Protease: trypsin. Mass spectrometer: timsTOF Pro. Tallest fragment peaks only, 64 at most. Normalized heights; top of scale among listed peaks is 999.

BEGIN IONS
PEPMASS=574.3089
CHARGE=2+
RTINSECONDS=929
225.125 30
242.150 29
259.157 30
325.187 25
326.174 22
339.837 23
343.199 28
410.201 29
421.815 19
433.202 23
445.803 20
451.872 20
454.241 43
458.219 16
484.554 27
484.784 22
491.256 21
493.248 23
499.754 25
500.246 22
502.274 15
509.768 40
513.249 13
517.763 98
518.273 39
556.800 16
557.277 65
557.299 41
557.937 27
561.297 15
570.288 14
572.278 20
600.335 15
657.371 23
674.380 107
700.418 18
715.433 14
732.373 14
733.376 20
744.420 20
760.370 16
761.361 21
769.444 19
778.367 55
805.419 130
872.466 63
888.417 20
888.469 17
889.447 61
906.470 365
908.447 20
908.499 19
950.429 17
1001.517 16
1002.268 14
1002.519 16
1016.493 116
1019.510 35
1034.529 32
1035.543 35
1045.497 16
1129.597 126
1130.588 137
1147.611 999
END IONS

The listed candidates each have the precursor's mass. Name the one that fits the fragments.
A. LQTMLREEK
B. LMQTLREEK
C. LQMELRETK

A.

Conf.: very strong, 99%
Peak identities: 561.297 = y4, 674.380 = y5, 805.419 = y6, 906.470 = y7, 1034.529 = y8, 517.763 = y8(2+), 242.150 = b2, 343.199 = b3, 872.466 = b7, 1001.517 = b8, 888.469 = y7-H2O, 889.447 = y7-NH3, 225.125 = b2-NH3, 325.187 = b3-H2O, 326.174 = b3-NH3, 570.288 = b5-NH3, 1147.611 = prec, 1002.519 = b8 iso1